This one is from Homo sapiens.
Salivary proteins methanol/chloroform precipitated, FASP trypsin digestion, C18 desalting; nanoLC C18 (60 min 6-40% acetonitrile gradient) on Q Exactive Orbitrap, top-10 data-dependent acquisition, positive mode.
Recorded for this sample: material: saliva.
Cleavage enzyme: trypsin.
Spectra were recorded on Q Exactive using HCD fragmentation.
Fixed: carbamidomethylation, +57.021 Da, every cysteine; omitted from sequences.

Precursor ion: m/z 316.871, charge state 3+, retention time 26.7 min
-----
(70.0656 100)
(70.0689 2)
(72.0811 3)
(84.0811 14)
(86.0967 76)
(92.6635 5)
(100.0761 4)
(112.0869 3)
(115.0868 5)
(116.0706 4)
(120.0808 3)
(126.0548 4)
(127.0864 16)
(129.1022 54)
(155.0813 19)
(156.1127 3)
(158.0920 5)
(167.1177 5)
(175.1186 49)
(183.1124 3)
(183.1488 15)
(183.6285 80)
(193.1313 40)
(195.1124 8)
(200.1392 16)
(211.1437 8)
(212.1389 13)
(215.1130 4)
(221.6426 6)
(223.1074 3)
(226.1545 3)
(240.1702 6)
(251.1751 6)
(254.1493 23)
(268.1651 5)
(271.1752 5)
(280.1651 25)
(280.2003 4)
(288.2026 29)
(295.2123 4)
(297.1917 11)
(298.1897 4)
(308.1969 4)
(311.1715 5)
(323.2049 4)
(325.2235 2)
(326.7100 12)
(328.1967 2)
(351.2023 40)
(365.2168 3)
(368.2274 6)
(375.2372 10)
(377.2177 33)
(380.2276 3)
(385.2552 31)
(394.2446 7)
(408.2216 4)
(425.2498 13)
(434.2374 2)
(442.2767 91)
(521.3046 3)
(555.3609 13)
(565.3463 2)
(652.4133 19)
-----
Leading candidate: AKPPLGPLR [98%]
Elemental formula: C44H77N13O10
Explained intensity: 70%
Bonds covered: 7 of 8
Order not fixed by the main ion series: A1-K2
Ion assignments:
70.0656  P immonium
442.2767  y4
86.0967  L/I immonium
175.1186  y1
193.1313  y3^2+
377.2177  b4-17
385.2552  y3
288.2026  y2
280.1651  b3-17
652.4133  y6
155.0813  internal-GP
127.0864  internal-GP-28
200.1392  b2
183.1488  internal-PL-28
84.0811  K-17 immonium
555.3609  y5
425.2498  y4-17
326.7100  y6^2+
297.1917  b3
375.2372  y7^2+
195.1124  internal-PP
211.1437  internal-PL
394.2446  b4
221.6426  y4^2+
368.2274  y3-17
268.1651  internal-PLG
271.1752  y2-17
167.1177  internal-PP-28
158.0920  y1-17
323.2049  internal-KPP
308.1969  internal-PPL
365.2168  internal-PPLG
112.0869  R-17 immonium
226.1545  internal-KP
183.1124  b2-17